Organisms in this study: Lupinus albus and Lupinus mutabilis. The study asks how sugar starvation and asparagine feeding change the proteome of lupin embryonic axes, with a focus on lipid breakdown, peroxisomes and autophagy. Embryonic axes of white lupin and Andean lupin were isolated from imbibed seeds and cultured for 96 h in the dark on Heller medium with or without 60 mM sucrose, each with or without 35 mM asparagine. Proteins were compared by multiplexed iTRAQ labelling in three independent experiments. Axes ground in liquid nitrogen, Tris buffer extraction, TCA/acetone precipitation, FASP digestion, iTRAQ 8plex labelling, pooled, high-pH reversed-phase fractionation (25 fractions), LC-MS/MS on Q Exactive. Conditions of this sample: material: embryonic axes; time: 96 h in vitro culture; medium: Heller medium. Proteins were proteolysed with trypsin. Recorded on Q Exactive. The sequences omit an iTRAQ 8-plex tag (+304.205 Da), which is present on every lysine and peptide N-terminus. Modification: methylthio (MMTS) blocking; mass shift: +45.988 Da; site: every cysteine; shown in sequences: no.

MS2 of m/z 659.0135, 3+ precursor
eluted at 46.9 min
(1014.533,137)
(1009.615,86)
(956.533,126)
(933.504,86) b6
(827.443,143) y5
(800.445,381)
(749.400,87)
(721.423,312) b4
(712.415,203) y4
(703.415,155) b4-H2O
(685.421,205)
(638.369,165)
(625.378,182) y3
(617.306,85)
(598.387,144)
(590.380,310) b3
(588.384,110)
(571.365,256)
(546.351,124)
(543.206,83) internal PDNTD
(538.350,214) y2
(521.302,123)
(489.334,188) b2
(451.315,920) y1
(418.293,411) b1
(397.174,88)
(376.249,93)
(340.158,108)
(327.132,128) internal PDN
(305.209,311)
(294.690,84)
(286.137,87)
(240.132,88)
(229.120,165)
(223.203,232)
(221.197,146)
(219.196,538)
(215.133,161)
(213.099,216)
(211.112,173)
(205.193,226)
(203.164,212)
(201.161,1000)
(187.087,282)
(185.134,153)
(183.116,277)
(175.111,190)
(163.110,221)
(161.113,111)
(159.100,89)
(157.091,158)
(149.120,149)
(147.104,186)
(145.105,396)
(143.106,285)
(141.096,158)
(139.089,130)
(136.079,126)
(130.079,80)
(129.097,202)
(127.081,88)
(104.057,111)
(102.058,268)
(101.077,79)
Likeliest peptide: LATMPDNTDSSSK
Conf.: high, 99%
Modifications: only the fixed ones
Calculated monoisotopic mass: 1974.0189 Da
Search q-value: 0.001
Observed mass: 1974.019 Da